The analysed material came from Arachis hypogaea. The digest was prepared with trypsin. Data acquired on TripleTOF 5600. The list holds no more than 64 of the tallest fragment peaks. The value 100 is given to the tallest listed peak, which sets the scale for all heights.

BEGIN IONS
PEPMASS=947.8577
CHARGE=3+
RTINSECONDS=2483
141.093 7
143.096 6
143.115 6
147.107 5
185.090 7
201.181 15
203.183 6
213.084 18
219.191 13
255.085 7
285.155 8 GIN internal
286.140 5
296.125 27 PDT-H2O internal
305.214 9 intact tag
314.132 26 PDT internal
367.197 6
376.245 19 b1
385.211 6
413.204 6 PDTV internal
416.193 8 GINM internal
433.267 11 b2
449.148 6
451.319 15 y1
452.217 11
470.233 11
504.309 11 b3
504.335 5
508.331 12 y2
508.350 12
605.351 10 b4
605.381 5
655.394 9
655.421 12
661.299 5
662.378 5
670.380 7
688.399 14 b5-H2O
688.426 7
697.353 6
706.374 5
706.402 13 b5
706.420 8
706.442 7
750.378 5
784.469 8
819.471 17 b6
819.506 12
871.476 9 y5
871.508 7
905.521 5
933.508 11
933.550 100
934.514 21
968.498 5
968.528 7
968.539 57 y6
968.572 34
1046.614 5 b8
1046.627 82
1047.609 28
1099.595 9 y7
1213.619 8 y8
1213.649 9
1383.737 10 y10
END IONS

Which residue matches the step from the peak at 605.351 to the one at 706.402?
The gap amounts to 101.051; the matching residue is threonine (T) at residue mass 101.048.

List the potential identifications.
{"[iTRAQ8plex]-AGATTLNIPDTVGINMPSEFGK[iTRAQ8plex]": "almost certain, 99%"}

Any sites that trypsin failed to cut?
None present.

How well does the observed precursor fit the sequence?
The calculated value is m/z 947.8474, and the resulting error is +10.9 ppm.

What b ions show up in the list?
b1, b2, b3, b4, b5, b6 and b8.